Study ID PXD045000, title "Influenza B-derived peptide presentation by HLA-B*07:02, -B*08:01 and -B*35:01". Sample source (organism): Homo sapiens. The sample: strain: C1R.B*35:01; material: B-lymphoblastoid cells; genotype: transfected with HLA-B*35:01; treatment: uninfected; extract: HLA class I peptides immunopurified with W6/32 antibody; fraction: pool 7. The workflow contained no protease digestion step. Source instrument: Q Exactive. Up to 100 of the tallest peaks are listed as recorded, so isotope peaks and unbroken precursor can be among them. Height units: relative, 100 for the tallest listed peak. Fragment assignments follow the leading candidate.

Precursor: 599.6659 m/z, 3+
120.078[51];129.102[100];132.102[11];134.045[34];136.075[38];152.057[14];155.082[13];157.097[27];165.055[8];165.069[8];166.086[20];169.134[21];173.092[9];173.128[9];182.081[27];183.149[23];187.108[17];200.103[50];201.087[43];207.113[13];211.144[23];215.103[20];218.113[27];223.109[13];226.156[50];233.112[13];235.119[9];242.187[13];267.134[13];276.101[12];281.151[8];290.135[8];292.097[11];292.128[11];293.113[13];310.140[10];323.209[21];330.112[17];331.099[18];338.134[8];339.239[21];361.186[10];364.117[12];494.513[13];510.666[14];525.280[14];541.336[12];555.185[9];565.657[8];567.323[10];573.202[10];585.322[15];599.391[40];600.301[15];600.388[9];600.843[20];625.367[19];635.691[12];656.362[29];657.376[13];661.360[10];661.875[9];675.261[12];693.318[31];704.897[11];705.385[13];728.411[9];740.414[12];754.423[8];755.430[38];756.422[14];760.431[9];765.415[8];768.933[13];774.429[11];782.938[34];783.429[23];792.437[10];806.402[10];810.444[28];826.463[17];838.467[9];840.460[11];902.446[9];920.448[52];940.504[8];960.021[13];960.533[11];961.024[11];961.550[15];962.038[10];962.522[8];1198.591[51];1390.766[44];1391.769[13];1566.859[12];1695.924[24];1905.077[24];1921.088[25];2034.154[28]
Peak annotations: 134.045 (y1 +D); 233.112 (y2 +V); 290.135 (y3 +G); 215.103 (b2 +DV); 585.322 (b5 +LKE); 656.362 (b6 +A); 755.430 (b7 +V); 826.463 (b8 +A); 940.504 (b9 +N); 704.897 (b14++); 754.423 (b15++ +V); 782.938 (b16++ +G); 840.460 (y9-NH3); 783.429 (y16-NH3++); 567.323 (b5-H2O); 1390.766 (b14-H2O); 774.429 (b16-NH3++); 187.108 (a2); 1391.769 (b14-H2O M+1)
ID: DVLKEAVANKGPVSVGVD (99%)
Molecular formula: C78H133N21O27
Theoretical neutral mass: 1795.9680 Da
Precursor error: +4.4 ppm
Bonds covered: 10 of 17
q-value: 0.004
Organism: Homo sapiens
Measured neutral mass: 1795.976 Da
Residues the ladder does not order: D1-V2, L3-E5, K10-S14